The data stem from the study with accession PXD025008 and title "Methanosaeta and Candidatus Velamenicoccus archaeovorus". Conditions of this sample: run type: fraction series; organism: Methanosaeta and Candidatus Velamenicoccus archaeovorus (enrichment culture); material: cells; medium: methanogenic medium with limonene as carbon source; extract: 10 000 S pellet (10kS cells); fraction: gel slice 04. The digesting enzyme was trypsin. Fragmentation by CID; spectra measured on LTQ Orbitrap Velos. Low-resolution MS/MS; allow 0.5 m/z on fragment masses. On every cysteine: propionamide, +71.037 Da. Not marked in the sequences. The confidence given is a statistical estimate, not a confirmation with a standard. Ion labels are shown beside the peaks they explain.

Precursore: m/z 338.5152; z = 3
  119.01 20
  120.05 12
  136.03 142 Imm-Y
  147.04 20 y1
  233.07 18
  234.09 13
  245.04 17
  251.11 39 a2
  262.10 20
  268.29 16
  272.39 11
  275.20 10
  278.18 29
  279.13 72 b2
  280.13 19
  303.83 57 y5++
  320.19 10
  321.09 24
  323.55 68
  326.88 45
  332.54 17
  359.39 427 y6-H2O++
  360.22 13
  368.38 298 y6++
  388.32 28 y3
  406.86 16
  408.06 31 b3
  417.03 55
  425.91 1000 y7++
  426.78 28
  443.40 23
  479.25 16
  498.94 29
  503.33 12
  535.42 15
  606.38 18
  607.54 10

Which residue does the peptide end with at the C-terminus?
Lysine [K].

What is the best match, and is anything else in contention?
YDEAFLKK
Certainty: 99%

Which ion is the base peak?
What appears at m/z 425.91 is y7++, namely the last 7 residues (DEAFLKK), charge 2+.

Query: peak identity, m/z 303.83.
At m/z 303.83 the ion is y5++, which denotes the last 5 residues (AFLKK), charge 2+.

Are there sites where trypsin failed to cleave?
Count: 1. Location: after K7.

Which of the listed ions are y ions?
y1, y3, y5, y6 and y7.